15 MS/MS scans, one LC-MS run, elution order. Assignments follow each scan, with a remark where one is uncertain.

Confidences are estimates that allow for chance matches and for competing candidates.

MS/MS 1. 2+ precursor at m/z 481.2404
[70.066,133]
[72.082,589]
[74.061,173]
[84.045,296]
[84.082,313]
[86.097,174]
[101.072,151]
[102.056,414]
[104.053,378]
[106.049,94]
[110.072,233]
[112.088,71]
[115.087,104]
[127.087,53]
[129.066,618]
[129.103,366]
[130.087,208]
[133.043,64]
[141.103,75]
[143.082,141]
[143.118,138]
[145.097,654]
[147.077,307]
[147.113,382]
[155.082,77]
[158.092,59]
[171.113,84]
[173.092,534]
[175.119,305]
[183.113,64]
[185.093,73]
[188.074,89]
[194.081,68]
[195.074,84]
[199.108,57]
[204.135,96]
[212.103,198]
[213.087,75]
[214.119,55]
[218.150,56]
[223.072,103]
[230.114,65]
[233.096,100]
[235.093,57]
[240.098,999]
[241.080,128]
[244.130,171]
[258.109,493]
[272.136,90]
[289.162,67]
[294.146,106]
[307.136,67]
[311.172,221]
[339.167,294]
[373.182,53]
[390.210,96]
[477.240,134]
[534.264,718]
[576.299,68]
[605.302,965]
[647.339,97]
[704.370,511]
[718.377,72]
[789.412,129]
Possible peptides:
#1 EQVAGSTNR [very strong]
PTMs: none
Organism: Caenorhabditis elegans
Identified fragments: Imm-V = 72.082, Imm-T = 74.061, Imm-E-H2O = 84.045, Imm-Q = 101.072, a1 = 102.056, Imm-R-NH3 = 112.088, AG internal = 129.066, VA-CO internal = 143.118, y1-NH3 = 158.092, VA internal = 171.113, y1 = 175.119, a2 = 230.114, b2-H2O = 240.098, b2-NH3 = 241.080, b2 = 258.109, y2-NH3 = 272.136, y2 = 289.162, y6-H2O^2+ = 294.146, b3-H2O = 339.167, y3-NH3 = 373.182, y3 = 390.210, y4 = 477.240, y5 = 534.264, y6 = 605.302, y7 = 704.370
Probably co-isolated: TAAAATEQAK/2 at m/z 481.25, with y1 = 147.113, b2 = 173.092, y2 = 218.150, b3 = 244.130, y5 = 576.299, y6 = 647.339, y7 = 718.377, y8 = 789.412

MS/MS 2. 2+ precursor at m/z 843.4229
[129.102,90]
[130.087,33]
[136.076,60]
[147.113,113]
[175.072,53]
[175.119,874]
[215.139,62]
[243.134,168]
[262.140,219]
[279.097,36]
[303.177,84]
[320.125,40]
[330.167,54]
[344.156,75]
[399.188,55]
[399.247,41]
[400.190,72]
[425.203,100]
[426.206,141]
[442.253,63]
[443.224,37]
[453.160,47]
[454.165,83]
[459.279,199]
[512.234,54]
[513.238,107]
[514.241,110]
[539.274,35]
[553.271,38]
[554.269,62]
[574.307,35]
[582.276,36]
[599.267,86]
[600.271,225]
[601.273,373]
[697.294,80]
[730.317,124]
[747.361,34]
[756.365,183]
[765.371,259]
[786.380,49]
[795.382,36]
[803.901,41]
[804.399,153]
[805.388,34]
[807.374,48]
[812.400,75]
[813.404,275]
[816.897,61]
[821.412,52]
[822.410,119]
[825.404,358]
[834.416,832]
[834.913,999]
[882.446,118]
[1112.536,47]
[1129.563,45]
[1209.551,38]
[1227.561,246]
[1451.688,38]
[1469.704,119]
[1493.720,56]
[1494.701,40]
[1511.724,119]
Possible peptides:
#1 NTQVPARDTEDQRR [strong]
PTMs: none
Organism: Caenorhabditis elegans
Identified fragments: y1 = 175.119, b3 = 344.156, y3-NH3 = 442.253, b4 = 443.224, y3 = 459.279, y4 = 574.307, b13-H2O^2+ = 747.361, b13^2+ = 756.365, y6-H2O = 786.380, y6 = 804.399, parent-H2O^2+ = 834.416, parent-NH3^2+ = 834.913, b8 = 882.446, b10 = 1112.536, b11-H2O = 1209.551, b11 = 1227.561, b13-H2O = 1493.720, b13-NH3 = 1494.701, b13 = 1511.724

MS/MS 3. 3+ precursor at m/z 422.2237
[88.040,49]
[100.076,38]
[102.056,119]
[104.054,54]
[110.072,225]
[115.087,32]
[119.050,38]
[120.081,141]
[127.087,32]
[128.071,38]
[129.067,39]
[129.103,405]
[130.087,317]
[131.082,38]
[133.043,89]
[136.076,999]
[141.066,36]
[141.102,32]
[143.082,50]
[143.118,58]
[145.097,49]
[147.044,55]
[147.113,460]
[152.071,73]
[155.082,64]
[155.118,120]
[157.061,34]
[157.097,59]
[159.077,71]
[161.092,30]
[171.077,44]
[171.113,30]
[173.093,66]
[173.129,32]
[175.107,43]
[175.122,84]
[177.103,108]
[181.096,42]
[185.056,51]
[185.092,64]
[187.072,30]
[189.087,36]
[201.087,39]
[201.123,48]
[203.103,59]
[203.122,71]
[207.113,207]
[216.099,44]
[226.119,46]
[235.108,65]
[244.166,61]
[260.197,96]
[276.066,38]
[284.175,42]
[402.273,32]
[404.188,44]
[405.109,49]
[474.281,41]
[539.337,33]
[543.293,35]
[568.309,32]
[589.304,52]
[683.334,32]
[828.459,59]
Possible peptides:
#1 YATTSTTHAALK [very strong]
PTMs: none
Organism: Caenorhabditis elegans
Identified fragments: Imm-H = 110.072, AA-CO internal = 115.087, y1-H2O = 129.103, y1-NH3 = 130.087, Imm-Y = 136.076, AA internal = 143.082, AT-CO internal = 145.097, y1 = 147.113, AT-H2O internal = 155.082, TS-CO internal = 161.092, TS-H2O internal = 171.077, AT internal = 173.093, TT-CO internal = 175.107, TT-H2O internal = 185.092, TS internal = 189.087, TT internal = 203.103, a2 = 207.113, b2 = 235.108, y2 = 260.197, y4 = 402.273, y8 = 828.459

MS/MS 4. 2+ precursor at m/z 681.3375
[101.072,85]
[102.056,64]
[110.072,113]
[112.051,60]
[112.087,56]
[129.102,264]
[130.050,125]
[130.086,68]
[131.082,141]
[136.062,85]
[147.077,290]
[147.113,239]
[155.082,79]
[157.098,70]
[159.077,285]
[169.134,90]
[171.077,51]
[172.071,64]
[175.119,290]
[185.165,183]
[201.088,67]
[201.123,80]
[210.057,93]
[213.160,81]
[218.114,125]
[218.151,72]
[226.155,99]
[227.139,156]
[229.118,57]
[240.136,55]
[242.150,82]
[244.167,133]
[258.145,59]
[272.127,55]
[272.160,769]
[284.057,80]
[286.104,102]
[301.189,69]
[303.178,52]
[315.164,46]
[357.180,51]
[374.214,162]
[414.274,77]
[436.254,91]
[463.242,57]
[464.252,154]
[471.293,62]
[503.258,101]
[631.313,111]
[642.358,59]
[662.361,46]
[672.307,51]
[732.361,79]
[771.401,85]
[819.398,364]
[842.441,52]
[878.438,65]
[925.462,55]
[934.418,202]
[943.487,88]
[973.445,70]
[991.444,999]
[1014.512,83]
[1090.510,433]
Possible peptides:
#1 SAIVGDSTQEAQR [very strong]
PTMs: none
Organism: Caenorhabditis elegans
Identified fragments: Imm-Q = 101.072, Imm-E = 102.056, Imm-R-NH3 = 112.087, VG-CO internal = 129.102, a2 = 131.082, VG internal = 157.098, b2 = 159.077, y1 = 175.119, IV-CO internal = 185.165, EA internal = 201.088, IV internal = 213.160, a3 = 244.167, b3 = 272.160, y2 = 303.178, y3 = 374.214, y4 = 503.258, y5 = 631.313, y6 = 732.361, y7 = 819.398, y8 = 934.418, y9-H2O = 973.445, y9 = 991.444, y10 = 1090.510

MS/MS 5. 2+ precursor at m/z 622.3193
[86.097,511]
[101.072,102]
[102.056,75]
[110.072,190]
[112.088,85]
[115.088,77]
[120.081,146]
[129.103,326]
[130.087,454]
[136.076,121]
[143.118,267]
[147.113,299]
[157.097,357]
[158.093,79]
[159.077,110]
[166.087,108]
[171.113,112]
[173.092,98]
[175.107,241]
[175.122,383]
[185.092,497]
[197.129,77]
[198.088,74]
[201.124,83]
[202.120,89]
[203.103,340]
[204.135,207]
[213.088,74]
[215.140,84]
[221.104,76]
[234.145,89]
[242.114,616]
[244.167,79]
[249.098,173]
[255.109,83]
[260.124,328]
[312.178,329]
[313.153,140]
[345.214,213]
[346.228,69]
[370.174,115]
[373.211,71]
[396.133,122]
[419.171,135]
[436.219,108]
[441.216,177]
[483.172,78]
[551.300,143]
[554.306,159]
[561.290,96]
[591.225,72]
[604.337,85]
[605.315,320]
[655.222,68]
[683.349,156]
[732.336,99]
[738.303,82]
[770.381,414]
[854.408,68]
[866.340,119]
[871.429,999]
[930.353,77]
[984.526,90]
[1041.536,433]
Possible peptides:
#1 TTGITSEIEHR [very strong]
PTMs: none
Organism: Caenorhabditis elegans
Identified fragments: Imm-L/I = 86.097, Imm-E = 102.056, Imm-H = 110.072, Imm-R-NH3 = 112.088, GI-CO internal = 143.118, y1-NH3 = 158.093, TG internal = 159.077, GI internal = 171.113, a2 = 175.107, y1 = 175.122, b2-H2O = 185.092, IT-H2O internal = 197.129, b2 = 203.103, IT internal = 215.140, b3-H2O = 242.114, b3 = 260.124, y2 = 312.178, a4 = 345.214, b4 = 373.211, y7^2+ = 436.219, y3 = 441.216, y4 = 554.306, b6 = 561.290, y5 = 683.349, y6 = 770.381, y7-NH3 = 854.408, y7 = 871.429, y8 = 984.526, y9 = 1041.536

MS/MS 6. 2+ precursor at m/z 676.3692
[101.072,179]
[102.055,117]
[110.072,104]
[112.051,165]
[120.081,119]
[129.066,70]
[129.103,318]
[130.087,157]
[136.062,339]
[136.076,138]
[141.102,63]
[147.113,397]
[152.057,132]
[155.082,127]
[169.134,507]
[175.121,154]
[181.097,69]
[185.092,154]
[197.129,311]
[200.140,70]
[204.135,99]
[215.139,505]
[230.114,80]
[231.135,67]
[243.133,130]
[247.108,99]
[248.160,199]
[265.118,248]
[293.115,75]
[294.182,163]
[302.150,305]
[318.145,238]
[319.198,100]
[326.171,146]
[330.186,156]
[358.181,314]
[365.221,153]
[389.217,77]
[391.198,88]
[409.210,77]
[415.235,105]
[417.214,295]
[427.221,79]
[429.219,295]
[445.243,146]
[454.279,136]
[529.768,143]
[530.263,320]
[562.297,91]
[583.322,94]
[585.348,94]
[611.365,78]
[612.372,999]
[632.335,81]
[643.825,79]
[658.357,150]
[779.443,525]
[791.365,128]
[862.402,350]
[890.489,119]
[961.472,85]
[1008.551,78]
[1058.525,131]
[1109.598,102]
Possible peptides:
#1 EITTQPVEHGLK [very strong]
PTMs: none
Organism: Caenorhabditis elegans
Identified fragments: Imm-Q = 101.072, a1 = 102.055, Imm-H = 110.072, y1-H2O = 129.103, y1-NH3 = 130.087, y1 = 147.113, a2 = 215.139, b2 = 243.133, b3-H2O = 326.171, b4-H2O = 427.221, y4 = 454.279, y5 = 583.322, y7 = 779.443, y9 = 1008.551, y10 = 1109.598

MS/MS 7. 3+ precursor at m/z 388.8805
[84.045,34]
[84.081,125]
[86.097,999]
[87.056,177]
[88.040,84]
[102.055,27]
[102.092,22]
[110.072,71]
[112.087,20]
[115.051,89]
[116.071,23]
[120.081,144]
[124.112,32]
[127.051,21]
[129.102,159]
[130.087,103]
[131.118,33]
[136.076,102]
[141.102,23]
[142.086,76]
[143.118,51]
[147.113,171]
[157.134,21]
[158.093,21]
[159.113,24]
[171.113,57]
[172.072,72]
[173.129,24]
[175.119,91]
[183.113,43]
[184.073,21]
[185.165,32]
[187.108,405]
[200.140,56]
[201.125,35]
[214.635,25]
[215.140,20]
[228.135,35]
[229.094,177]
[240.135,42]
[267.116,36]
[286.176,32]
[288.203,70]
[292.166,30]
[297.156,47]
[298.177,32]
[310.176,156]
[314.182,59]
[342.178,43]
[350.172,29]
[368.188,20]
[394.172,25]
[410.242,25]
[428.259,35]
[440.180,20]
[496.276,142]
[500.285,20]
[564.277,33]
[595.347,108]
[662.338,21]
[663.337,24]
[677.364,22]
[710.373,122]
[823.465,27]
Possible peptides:
#1 NGGILQYMIR [very strong]
PTMs: none
Organism: Caenorhabditis elegans
Identified fragments: Imm-Q-NH3 = 84.045, Imm-L/I = 86.097, a1 = 87.056, Imm-R-NH3 = 112.087, Imm-Y = 136.076, y1-NH3 = 158.093, b2 = 172.072, y1 = 175.119, GGI internal = 228.135, b3 = 229.094, y2 = 288.203, a4 = 314.182, b4 = 342.178, y5 = 710.373, y6 = 823.465

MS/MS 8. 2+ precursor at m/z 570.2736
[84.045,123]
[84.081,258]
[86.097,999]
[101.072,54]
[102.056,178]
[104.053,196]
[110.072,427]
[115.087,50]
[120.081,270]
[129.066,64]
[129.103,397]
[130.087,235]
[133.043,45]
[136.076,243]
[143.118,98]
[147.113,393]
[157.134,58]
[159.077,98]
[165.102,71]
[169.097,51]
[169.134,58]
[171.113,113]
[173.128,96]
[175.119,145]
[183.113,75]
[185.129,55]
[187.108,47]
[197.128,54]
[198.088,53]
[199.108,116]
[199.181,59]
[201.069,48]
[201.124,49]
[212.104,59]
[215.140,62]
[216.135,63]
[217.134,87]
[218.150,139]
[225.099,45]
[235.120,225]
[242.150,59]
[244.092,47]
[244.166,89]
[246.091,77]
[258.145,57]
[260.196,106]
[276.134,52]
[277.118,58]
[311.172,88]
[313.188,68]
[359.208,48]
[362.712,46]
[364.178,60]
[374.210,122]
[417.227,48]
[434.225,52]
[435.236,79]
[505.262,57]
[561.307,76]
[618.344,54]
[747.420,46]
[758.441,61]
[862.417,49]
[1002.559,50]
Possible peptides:
#1 MNEFLASEAK [very strong]
PTMs: none
Organism: Caenorhabditis elegans
Identified fragments: Imm-E-H2O = 84.045, Imm-K-NH3 = 84.081, Imm-L/I = 86.097, Imm-E = 102.056, Imm-M = 104.053, Imm-F = 120.081, y1-H2O = 129.103, y1-NH3 = 130.087, y1 = 147.113, y2-NH3 = 201.124, y2 = 218.150, b2 = 246.091, y7-H2O^2+ = 374.210, y4 = 434.225, y5 = 505.262, y6 = 618.344

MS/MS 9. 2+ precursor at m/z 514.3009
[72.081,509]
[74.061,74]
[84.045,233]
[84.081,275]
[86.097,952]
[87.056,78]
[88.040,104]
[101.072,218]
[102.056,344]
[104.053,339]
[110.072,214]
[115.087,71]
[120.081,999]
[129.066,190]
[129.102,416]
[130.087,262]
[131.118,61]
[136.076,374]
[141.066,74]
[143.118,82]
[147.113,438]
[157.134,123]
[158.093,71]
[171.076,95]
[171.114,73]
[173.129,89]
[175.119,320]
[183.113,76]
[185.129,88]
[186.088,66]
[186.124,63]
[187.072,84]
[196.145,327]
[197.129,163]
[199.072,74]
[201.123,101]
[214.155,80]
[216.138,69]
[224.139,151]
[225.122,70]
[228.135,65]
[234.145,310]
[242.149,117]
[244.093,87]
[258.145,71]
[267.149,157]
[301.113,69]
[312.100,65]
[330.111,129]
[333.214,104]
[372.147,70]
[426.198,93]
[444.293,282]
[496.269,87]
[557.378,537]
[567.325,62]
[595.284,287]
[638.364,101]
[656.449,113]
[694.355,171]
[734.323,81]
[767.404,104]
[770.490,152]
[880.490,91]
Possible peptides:
#1 AGENVLAVVR [very strong]
PTMs: none
Organism: Caenorhabditis elegans
Identified fragments: Imm-V = 72.081, Imm-E-H2O = 84.045, Imm-L/I = 86.097, Imm-N = 87.056, a2 = 101.072, Imm-E = 102.056, b2 = 129.066, y1-NH3 = 158.093, y1 = 175.119, GEN internal = 301.113, y4 = 444.293, y5 = 557.378, y6 = 656.449, y7 = 770.490
Probably co-isolated: ESMALQLEATYRK/3 at m/z 513.93, with y1 = 147.113, y4 = 567.325, y5 = 638.364, y6 = 767.404, y7 = 880.490

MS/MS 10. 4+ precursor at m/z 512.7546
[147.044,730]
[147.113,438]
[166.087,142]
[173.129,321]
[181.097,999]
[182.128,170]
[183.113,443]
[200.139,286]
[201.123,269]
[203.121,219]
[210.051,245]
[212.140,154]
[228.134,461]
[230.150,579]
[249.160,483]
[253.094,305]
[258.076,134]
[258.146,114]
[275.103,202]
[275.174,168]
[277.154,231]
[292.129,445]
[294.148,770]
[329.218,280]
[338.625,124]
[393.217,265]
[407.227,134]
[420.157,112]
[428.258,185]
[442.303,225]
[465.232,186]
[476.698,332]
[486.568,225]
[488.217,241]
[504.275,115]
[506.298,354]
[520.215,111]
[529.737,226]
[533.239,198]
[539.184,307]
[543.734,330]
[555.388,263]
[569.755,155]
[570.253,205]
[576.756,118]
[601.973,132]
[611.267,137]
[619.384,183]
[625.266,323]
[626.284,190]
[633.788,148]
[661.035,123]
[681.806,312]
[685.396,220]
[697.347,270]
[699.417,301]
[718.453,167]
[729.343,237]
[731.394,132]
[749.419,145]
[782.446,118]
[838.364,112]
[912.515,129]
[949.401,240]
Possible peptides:
#1 YQVSIHDNGDHYLLVM(+15.99)K [very strong]
PTMs: oxidation on M16
Organism: Caenorhabditis elegans
Identified fragments: y1 = 147.113, y2-CH4SO = 230.150, b2-NH3 = 275.103, b2 = 292.129, y2 = 294.148, y3-CH4SO = 329.218, y3 = 393.217, y4-CH4SO = 442.303, y12^3+ = 486.568, y4 = 506.298, y5-CH4SO = 555.388, y5 = 619.384, b11-NH3^2+ = 625.266, y12-CH4SO^2+ = 697.347, y6-CH4SO = 718.453, y12^2+ = 729.343, y6 = 782.446

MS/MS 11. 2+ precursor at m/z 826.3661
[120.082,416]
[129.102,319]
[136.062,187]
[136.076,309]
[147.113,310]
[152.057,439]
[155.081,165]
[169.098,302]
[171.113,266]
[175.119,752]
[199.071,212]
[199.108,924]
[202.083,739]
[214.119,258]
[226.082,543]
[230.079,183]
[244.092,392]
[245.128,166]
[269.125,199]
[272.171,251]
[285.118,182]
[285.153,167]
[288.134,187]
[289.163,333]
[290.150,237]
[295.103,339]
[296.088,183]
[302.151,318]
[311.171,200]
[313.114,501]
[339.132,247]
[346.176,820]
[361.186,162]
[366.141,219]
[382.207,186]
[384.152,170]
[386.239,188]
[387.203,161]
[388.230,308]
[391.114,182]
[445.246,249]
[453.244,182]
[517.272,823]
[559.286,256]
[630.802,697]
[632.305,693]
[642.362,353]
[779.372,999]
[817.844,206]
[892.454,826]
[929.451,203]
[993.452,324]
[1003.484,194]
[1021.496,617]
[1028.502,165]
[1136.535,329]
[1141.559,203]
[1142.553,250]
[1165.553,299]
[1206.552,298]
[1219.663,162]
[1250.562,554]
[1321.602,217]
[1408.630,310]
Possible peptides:
#1 ENSANDELFDEVNR [very strong]
PTMs: none
Organism: Caenorhabditis elegans
Identified fragments: Imm-F = 120.082, y1 = 175.119, NS internal = 202.083, VN internal = 214.119, b2-H2O = 226.082, ND internal = 230.079, b2 = 244.092, y2 = 289.163, b3-H2O = 313.114, b4-H2O = 384.152, y3 = 388.230, y4 = 517.272, y5 = 632.305, y6 = 779.372, parent-NH3^2+ = 817.844, y7 = 892.454, y8-H2O = 1003.484, y8 = 1021.496, y9 = 1136.535, y10 = 1250.562, y11 = 1321.602, y12 = 1408.630

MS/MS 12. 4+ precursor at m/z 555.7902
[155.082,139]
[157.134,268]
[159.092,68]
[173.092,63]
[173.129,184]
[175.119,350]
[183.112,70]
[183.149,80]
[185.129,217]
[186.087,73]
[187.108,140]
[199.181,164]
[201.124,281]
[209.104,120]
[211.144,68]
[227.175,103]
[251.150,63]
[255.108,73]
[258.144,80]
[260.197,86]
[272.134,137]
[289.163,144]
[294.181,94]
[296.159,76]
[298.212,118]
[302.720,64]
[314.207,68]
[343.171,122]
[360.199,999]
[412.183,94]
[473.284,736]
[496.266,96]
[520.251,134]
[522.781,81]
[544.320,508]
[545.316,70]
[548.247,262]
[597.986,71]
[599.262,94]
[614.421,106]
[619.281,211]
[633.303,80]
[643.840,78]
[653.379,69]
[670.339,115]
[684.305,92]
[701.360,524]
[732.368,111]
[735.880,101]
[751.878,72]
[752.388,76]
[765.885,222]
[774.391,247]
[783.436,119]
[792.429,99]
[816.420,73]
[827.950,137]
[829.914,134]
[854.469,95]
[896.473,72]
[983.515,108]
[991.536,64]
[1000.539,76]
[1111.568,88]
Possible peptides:
#1 EADIHALGVRIEDEQALANR [strong]
PTMs: none
Organism: Caenorhabditis elegans
Identified fragments: AL-CO internal = 157.134, a2 = 173.092, y1 = 175.119, AL internal = 185.129, AN internal = 186.087, HA internal = 209.104, IH internal = 251.150, y2-NH3 = 272.134, y2 = 289.163, y3-NH3 = 343.171, y3 = 360.199, y4 = 473.284, b10-H2O^2+ = 522.781, y5 = 544.320, b5-H2O = 548.247, y16^3+ = 597.986, b6-H2O = 619.281, b12-H2O^2+ = 643.840, b13-H2O^2+ = 701.360, b7-H2O = 732.368, y13^2+ = 735.880, b14-H2O^2+ = 765.885, y14^2+ = 792.429, y15^2+ = 827.950, b15-H2O^2+ = 829.914, y16^2+ = 896.473

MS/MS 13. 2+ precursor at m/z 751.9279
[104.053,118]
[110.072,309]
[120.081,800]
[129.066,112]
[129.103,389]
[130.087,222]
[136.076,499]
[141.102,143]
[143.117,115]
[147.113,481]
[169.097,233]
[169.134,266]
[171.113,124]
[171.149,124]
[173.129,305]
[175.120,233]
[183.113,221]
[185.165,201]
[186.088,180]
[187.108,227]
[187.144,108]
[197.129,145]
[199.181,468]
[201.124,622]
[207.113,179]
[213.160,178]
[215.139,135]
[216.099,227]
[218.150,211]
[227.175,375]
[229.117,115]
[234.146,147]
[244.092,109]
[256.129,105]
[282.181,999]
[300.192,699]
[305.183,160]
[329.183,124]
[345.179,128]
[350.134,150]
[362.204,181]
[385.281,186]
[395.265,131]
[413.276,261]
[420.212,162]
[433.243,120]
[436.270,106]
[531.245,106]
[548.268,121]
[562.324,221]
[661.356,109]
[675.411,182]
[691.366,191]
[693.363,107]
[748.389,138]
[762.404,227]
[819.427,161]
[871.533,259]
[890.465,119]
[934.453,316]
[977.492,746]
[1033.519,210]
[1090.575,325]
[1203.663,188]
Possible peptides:
#1 LSVLISQAESLQSK [very strong]
PTMs: none
Organism: Caenorhabditis elegans
Identified fragments: y1-H2O = 129.103, y1-NH3 = 130.087, y1 = 147.113, SV-H2O internal = 169.097, a2 = 173.129, b2-H2O = 183.113, VL-CO internal = 185.165, SV internal = 187.108, LI-CO internal = 199.181, b2 = 201.124, VL internal = 213.160, SQ internal = 216.099, LI internal = 227.175, y2 = 234.146, b3-H2O = 282.181, b3 = 300.192, ISQ internal = 329.183, y3-NH3 = 345.179, y3 = 362.204, a4 = 385.281, b4-H2O = 395.265, b4 = 413.276, y5 = 562.324, y6 = 691.366, y7 = 762.404, y8 = 890.465, y9 = 977.492, y10 = 1090.575, y11 = 1203.663

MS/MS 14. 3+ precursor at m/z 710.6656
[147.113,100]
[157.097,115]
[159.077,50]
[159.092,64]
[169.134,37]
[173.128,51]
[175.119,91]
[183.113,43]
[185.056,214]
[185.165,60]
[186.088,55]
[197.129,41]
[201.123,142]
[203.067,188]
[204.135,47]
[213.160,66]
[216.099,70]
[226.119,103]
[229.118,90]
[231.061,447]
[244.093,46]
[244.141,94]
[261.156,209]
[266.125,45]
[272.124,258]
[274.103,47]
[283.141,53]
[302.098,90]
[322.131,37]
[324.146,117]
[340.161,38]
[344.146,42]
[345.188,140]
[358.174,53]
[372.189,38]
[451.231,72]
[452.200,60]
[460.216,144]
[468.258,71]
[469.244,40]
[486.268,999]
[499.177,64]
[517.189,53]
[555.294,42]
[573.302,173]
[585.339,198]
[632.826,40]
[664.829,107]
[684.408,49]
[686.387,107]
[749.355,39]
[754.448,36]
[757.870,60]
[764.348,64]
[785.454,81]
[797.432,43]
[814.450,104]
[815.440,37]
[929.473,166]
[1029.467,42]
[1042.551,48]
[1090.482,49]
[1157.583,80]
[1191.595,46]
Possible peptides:
#1 DDANTVWHQMM(+15.99)TVVPQGGK [weak]
#2 DDANTVWHQM(+15.99)MTVVPQGGK [weak]
Organism: Caenorhabditis elegans
Identified fragments (top candidate): y1 = 147.113, Imm-W = 159.092, VP-CO internal = 169.134, TV-CO internal = 173.128, TV-H2O internal = 183.113, AN internal = 186.088, VP internal = 197.129, TV internal = 201.123, a2 = 203.067, y2 = 204.135, NT internal = 216.099, PQ internal = 226.119, b2 = 231.061, y3 = 261.156, HQ internal = 266.125, a3 = 274.103, PQG internal = 283.141, b3 = 302.098, WH internal = 324.146, PQGG internal = 340.161, y4-NH3 = 372.189, y5-NH3 = 469.244, y5 = 486.268, b5-H2O = 499.177, b5 = 517.189, y6 = 585.339, y12-CH4SO^2+ = 632.826, y12^2+ = 664.829, y7 = 684.408, y13-NH3^2+ = 749.355, y13^2+ = 757.870, y8 = 785.454, y11 = 1191.595

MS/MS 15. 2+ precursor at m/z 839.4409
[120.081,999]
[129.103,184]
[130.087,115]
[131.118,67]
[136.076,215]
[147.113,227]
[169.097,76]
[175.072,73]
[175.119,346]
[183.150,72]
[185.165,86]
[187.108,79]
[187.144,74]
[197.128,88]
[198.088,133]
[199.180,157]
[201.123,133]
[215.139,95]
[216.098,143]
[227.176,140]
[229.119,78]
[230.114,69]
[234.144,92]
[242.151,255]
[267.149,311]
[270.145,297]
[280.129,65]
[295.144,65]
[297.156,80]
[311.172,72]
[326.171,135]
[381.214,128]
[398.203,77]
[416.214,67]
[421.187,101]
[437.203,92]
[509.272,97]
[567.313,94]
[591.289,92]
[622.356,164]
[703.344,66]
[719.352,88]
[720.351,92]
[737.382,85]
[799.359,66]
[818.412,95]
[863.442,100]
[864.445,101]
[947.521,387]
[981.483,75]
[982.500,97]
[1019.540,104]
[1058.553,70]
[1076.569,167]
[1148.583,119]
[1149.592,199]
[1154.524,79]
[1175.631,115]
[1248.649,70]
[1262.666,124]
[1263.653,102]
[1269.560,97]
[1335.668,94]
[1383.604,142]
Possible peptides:
#1 SSLQSVEPLDLQFSK [very strong]
PTMs: none
Identified fragments: Imm-F = 120.081, y1-H2O = 129.103, y1-NH3 = 130.087, y1 = 147.113, b2 = 175.072, y2 = 234.144, b3-H2O = 270.145, VEP internal = 326.171, y3 = 381.214, b4-H2O = 398.203, b4 = 416.214, y4 = 509.272, PLDLQ internal = 567.313, y5 = 622.356, y6-NH3 = 720.351, y6 = 737.382, y8 = 947.521, y9-H2O = 1058.553, y9 = 1076.569, y10 = 1175.631, y11 = 1262.666
Probably co-isolated: FFNDGDYVQAVMDR/2 at m/z 838.87, with y1 = 175.119, b2 = 295.144, y3 = 421.187, y5 = 591.289, y6 = 719.352, y8 = 981.483

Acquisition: Organisms in this study: Caenorhabditis elegans and Homo sapiens. Digestion: trypsin. Instrument = Q Exactive HF; fragmentation = HCD.